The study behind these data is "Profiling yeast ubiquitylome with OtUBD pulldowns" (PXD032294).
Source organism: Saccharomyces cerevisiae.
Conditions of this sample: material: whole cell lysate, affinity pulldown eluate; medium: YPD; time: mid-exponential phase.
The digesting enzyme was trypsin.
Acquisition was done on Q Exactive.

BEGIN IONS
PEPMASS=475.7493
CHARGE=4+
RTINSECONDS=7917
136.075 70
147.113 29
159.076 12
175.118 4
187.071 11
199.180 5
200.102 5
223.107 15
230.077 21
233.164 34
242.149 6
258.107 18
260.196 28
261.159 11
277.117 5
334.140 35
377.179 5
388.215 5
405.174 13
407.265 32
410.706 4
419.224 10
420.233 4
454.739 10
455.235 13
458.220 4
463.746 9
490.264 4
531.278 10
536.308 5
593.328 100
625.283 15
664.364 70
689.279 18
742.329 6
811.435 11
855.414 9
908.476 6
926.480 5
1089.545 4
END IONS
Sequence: HKNFLQASYFAGEFLK - almost certain, 99%
Mods: none
Molecular formula: C91H130N22O23
Calculated mass: 1898.9679 Da
Precursor error: +0.1 ppm
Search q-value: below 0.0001
Protein: Coatomer subunit alpha (COP1, P53622)
Location: 1096-1111
Taxon: Saccharomyces cerevisiae
Stretches of unproven order: H1-A7
What each peak is:
| m/z | ion |
|---|---|
| 147.113 | y1 |
| 260.196 | y2 |
| 407.265 | y3 |
| 536.308 | y4 |
| 593.328 | y5 |
| 664.364 | y6 |
| 811.435 | y7 |
| 420.233 | b7++ |
| 926.480 | b8 |
| 463.746 | b8++ |
| 1089.545 | b9 |
| 908.476 | b8-H2O |
| 454.739 | b8-H2O++ |
| 455.235 | b8-NH3++ |
| 159.076 | AS internal |
| 187.071 | GE internal |
| 200.102 | QA internal |
| 233.164 | FL-CO internal |
| 242.149 | LQ internal |
| 258.107 | AGE internal |
| 261.159 | FL internal |
| 277.117 | EF internal |
| 334.140 | GEF internal |
| 405.174 | FAGE internal |
| 136.075 | Y immonium |